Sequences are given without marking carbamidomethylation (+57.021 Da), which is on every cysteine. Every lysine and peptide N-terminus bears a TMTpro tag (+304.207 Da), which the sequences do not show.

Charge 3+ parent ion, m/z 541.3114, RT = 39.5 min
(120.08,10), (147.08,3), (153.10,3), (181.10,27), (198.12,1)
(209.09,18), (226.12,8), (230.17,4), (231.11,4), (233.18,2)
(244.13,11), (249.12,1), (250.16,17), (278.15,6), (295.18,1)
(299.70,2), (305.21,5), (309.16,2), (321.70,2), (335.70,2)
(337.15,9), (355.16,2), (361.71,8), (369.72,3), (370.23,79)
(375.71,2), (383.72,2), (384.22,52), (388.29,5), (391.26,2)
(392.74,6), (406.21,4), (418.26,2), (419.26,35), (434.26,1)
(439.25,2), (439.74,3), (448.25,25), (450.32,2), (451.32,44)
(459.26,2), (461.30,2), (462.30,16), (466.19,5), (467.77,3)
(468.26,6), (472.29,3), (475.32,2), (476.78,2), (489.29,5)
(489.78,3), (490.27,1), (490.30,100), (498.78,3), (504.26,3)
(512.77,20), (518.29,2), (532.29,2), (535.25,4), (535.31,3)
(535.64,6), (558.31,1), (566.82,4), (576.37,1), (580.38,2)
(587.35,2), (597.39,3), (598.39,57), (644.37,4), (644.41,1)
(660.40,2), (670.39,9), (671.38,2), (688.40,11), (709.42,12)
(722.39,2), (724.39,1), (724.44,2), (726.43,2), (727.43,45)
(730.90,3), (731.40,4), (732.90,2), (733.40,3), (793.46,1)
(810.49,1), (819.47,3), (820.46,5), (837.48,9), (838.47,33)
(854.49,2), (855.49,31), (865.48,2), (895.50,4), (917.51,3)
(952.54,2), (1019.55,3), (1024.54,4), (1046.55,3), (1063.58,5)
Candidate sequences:
#1 NAPT[Dehydrated]PQEFK (favoured)
Annotation:
mz,ion
451.32,y1
598.39,y2
299.70,y2^2+
727.43,y3
855.49,y4
952.54,y5
476.78,y5^2+
518.29,y6^2+
566.82,y7^2+
419.26,b1
490.30,b2
587.35,b3
670.39,b4
895.50,b6
1024.54,b7
580.38,y2-H2O
709.42,y3-H2O
837.48,y4-H2O
838.47,y4-NH3
467.77,y5-H2O^2+
468.26,y5-NH3^2+
558.31,y7-NH3^2+
472.29,b2-H2O
391.26,a1
462.30,a2
535.31,p-H2O^3+
535.64,p-NH3^3+
153.10,internal-PT[Dehydrated]-CO
181.10,internal-PT[Dehydrated]
198.12,internal-PQ-CO
226.12,internal-PQ
278.15,internal-PT[Dehydrated]P
309.16,internal-T[Dehydrated]PQ
337.15,internal-PQE-H2O
355.16,internal-PQE
406.21,internal-PT[Dehydrated]PQ
535.25,internal-PT[Dehydrated]PQE
120.08,imm(F)
305.21,whole tag

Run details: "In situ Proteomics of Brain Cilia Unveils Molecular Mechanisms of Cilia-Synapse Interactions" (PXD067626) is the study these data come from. Source species: Mus musculus. Recorded for this sample: extract: streptavidin-enriched biotinylated proteins; fraction: fraction 6. The sample was digested using trypsin. Precursors were fragmented using HCD.